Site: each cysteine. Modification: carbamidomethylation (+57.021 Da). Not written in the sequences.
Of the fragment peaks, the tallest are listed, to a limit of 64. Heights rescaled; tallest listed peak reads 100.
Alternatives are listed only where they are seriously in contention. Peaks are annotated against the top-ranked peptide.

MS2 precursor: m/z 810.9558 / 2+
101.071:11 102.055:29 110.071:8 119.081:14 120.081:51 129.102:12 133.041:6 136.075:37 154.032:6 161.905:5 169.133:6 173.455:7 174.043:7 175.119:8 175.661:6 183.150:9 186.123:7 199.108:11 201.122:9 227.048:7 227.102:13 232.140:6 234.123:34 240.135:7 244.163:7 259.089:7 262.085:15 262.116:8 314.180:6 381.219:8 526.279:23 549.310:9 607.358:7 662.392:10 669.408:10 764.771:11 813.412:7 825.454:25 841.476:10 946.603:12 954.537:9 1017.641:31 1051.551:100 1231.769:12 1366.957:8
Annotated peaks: y1 +R at 175.119; y2 +G at 232.140; y5 +YLV at 607.358; y8 +LLI at 946.603; y9 +A at 1017.641; y11 +TI at 1231.769; b2 +TC at 262.085; y3-NH3 at 314.180; Imm-Q at 101.071; Imm-C(cam) at 133.041; Imm-Y at 136.075
Interpretation: TCQTIALLIYLVGR
How sure: very strong, 99%
Lower-ranked matches: none found
Mods: only the fixed ones
Molecular formula: C73H125N19O20S
Calculated mass: 1619.9069 Da
Precursor mass error: -6.1 ppm
Bonds covered: 7 of 13
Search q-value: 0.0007
Protein: Chromodomain-helicase-DNA-binding protein 1-like (Chd1l, Q9CXF7)
Residues: 72-85
Protein's organism: Mus musculus
Order not shown by the fragments: T1-C2, T4-I5, Y10-V12

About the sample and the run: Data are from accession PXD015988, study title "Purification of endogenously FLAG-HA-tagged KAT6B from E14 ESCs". Taxon: Mus musculus. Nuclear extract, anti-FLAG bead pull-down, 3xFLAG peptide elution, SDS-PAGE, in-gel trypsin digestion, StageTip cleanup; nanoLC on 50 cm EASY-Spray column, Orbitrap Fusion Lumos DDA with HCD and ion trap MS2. Conditions of this sample: strain: E14 embryonic stem cells; material: nuclear extract; genotype: endogenous N-terminal FLAG-HA-tagged Kat6b; treatment: FLAG affinity purification, bait KAT6B; extract: anti-FLAG pull-down eluate, in-gel trypsin digest. Peptides were generated by digestion with trypsin. Mass spectrometer Orbitrap Fusion Lumos, fragmentation HCD.